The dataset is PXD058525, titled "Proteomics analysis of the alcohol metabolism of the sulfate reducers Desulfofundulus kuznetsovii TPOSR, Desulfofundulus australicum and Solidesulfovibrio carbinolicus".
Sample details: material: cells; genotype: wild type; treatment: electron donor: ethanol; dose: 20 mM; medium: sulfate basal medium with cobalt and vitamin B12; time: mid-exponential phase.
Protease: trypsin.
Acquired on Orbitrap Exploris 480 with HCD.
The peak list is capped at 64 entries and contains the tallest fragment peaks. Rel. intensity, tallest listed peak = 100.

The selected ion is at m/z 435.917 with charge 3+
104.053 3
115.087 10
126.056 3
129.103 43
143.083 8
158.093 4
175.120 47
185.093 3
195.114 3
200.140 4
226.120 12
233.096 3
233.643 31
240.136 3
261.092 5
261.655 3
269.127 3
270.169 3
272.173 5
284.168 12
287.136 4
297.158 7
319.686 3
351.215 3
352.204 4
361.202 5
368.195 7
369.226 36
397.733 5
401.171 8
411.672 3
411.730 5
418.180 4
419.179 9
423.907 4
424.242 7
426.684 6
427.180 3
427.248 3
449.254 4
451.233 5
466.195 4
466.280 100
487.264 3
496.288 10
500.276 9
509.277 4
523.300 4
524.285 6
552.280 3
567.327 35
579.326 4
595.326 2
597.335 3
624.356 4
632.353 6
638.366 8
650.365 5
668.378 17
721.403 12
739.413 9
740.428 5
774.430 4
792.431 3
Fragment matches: {"175.120": "y(1) +R", "272.173": "y(2) +P", "369.226": "y(3) +P", "466.280": "y(4) +P", "233.643": "y(4)^2+", "668.378": "y(6) +TT", "143.083": "b(2) +AA", "496.288": "b(5) +KPQ", "567.327": "b(6) +A", "284.168": "b(6)^2+", "638.366": "b(7) +A", "319.686": "b(7)^2+", "739.413": "b(8) +T", "158.093": "y(1)-NH3", "351.215": "y(3)-H2O", "449.254": "y(4)-NH3", "650.365": "y(6)-H2O", "240.136": "b(5)-NH3^2+", "721.403": "b(8)-H2O", "361.202": "b(8)-H2O^2+", "411.730": "b(9)-H2O^2+", "509.277": "b(11)-NH3^2+", "115.087": "a(2)", "195.114": "int PP", "200.140": "int AK", "226.120": "int PQ", "297.158": "int PQA", "368.195": "int PQAA"}
Best hit: AAKPQAATTPPPR, probability 99%
Modified residues: none
Chemical formula: C57H96N18O17
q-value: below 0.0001
Protein match: Yip1 domain-containing protein (C3Y92_18430, A0A4P6HQN7)
Protein positions: 263-275
Observed mass: 1304.729 Da
Order taken from the database: K3-Q5